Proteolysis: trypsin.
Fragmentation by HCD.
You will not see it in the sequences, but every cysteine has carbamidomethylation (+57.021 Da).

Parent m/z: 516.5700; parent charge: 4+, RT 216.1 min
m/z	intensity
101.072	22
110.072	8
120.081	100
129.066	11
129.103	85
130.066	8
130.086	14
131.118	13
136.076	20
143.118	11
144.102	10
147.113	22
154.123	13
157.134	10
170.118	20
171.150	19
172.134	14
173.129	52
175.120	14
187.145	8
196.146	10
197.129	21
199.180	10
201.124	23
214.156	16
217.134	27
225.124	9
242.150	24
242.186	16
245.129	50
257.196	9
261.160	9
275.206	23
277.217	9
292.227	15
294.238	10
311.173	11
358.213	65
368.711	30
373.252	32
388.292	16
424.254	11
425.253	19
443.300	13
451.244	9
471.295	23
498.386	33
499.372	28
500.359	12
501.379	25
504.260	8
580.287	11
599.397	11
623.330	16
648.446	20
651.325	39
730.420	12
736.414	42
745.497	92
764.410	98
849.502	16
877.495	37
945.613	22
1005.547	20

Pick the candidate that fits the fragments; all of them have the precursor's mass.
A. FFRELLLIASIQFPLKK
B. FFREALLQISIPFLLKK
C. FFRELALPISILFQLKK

The answer is B, FFREALLQISIPFLLKK. In terms of matched b and y ions, the counts are 5 for A, 14 for B and 7 for C.

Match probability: 0.90
Assigned peaks:
y1 147.113
y2 275.206
y3 388.292
y4 501.379
y5 648.446
y6 745.497
y6²⁺ 373.252
y8 945.613
b3 451.244
b4 580.287
b5 651.325
b6 764.410
b7 877.495
b8 1005.547
y1-H2O 129.103
y1-NH3 130.086
y2-H2O 257.196
a5 623.330
a6 736.414
a7 849.502
internal IPF 358.213
internal IPFL 471.295
internal FREA 504.260
imm. Q 101.072
imm. F 120.081